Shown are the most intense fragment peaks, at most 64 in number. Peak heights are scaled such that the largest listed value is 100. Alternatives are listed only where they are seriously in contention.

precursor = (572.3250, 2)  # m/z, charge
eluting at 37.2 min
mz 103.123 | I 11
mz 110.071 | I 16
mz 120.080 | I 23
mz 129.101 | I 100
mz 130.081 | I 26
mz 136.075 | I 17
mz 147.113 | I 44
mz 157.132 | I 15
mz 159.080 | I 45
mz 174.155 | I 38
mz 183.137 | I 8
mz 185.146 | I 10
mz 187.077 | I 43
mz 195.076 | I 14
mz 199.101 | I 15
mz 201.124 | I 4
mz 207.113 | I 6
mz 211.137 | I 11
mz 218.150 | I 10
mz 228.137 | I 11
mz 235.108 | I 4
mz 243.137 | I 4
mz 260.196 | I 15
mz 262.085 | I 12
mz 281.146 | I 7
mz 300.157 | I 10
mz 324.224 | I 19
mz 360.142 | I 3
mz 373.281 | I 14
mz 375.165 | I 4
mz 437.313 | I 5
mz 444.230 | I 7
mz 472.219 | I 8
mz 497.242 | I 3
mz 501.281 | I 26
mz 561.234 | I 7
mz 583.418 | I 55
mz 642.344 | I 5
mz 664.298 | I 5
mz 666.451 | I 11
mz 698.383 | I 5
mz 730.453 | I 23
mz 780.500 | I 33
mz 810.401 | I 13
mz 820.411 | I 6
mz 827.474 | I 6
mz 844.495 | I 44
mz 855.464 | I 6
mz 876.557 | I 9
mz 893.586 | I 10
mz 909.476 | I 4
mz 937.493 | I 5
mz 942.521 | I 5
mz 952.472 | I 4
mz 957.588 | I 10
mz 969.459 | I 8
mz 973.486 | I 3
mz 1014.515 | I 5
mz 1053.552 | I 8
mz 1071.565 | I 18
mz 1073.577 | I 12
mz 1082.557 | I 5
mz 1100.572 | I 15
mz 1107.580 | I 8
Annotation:
147.11: y1 +K
260.20: y2 +I
373.28: y3 +L
583.42: y5 +PI
730.45: y6 +M[+15.9949]
844.50: y7 +N
957.59: y8 +L
300.16: b3 +DAL
561.23: b5 +NM[+15.9949]
129.10: y1-18
666.45: y6-64
780.50: y7-64
827.47: y7-17
893.59: y8-64
437.31: int. PILI
472.22: int. LNM[+15.9949]P
Putative peptide: DALNM[+15.9949]PILIK
Match probability: 99%
Lower-ranked matches: none found
Modified residues: oxidation on M5 | Mass error: -1.3 ppm | Matched intensity: 41% | Bonds covered: 7 of 9 | Order not fixed by the main ion series: D1-A2, P6-I7

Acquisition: Proteins were proteolysed with trypsin.